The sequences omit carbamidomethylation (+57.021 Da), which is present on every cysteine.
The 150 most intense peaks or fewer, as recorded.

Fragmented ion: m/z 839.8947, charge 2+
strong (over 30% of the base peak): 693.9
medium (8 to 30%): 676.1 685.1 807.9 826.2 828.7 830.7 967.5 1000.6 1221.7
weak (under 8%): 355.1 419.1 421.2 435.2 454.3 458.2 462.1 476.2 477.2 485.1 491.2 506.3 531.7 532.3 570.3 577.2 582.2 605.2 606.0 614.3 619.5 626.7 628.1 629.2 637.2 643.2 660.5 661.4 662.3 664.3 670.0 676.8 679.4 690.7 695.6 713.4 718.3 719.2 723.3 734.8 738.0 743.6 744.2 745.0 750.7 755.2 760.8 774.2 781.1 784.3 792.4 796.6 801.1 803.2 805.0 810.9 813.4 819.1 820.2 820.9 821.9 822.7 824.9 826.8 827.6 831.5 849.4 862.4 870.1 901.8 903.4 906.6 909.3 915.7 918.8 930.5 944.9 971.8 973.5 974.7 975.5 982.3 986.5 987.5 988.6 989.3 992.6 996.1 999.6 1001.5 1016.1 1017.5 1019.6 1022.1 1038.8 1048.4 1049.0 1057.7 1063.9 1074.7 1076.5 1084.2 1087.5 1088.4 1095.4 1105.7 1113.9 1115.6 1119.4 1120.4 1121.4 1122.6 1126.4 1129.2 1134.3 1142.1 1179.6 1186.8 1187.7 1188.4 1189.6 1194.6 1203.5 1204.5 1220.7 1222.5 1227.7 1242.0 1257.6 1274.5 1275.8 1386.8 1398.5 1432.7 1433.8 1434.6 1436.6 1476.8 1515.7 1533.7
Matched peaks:
y4+	476.2
y5+ +E	605.2
y6+ +L	718.3
y9+ +PAN	1000.6
y10+ +S	1087.5
y13+ +PTT	1386.8
y13++	693.9
b6+	679.4
b10+	1074.7
b11+ +E	1203.5
y4-H2O+	458.2
y13-H2O++	685.1
b6-H2O+	661.4
precursor-H2O++	830.7
b6-H2O+ 13C	662.3
y9+ 13C	1001.5
y10+ 13C	1088.4
b11+ 13C	1204.5
Candidates, best first:
1. YEPTTSPANLEN[+0.9840]DVK (confidence 0.90)
Monoisotopic mass: 1677.7734 Da
Intensity explained: 33%
Bond coverage: 6 of 14
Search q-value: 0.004
Species: Ceratopteris richardii
Stretches of unproven order: Y1-E2, P3-T5, P7-N9, N12-K15

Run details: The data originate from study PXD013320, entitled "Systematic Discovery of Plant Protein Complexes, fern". The sample under study is from Ceratopteris richardii. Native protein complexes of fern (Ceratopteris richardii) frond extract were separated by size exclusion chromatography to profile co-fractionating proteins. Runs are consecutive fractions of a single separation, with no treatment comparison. Sample conditions: run type: fraction series; material: frond extract; extract: native extract, size exclusion chromatography. The proteins underwent trypsin digestion. Note that the instrument was Orbitrap Fusion. Low-resolution MS/MS; allow 0.5 m/z on fragment masses.